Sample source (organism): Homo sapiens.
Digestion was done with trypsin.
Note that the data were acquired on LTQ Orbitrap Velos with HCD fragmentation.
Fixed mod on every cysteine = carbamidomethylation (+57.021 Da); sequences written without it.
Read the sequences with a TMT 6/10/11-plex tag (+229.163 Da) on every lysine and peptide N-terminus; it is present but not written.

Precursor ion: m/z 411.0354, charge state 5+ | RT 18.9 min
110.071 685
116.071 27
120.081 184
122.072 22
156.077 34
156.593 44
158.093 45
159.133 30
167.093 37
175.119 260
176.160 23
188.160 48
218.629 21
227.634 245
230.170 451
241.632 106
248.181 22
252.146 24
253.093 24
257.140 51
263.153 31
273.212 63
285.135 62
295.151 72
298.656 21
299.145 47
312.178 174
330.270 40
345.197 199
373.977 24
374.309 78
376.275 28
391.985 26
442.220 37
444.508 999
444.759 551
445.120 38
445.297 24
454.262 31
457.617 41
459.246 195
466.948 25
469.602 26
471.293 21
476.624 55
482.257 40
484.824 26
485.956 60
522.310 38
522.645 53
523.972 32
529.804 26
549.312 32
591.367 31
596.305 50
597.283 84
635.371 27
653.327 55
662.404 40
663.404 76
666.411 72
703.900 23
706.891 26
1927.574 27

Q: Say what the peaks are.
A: 110.071 H immonium | 120.081 F immonium | 156.593 y2++ | 158.093 y1-NH3 | 175.119 y1 | 230.170 tag ion | 241.632 b2++ | 253.093 int(HD) | 257.140 int(HF-CO) | 285.135 int(HF) | 295.151 y2-NH3 | 298.656 y4++ | 299.145 b3++ | 312.178 y2 | 345.197 b1 | 442.220 y3-NH3 | 445.297 int(KS) | 454.262 a2 | 459.246 y3 | 466.948 b6+++ | 482.257 b2 | 485.956 b7+++ | 523.972 y9+++ | 549.312 y7++ | 596.305 y4 | 597.283 b3 | 653.327 y5

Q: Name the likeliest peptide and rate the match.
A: {"DHDKSKGHFHR": "confident"}

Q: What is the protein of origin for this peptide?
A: Semenogelin-1 (SEMG1, P04279), residues 115 to 125.

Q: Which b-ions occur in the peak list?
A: b1, b2, b3, b6 and b7.

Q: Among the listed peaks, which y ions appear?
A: y1, y2, y3, y4, y5, y7 and y9.

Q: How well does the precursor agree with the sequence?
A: Expected m/z 411.0359; deviation -1.1 ppm.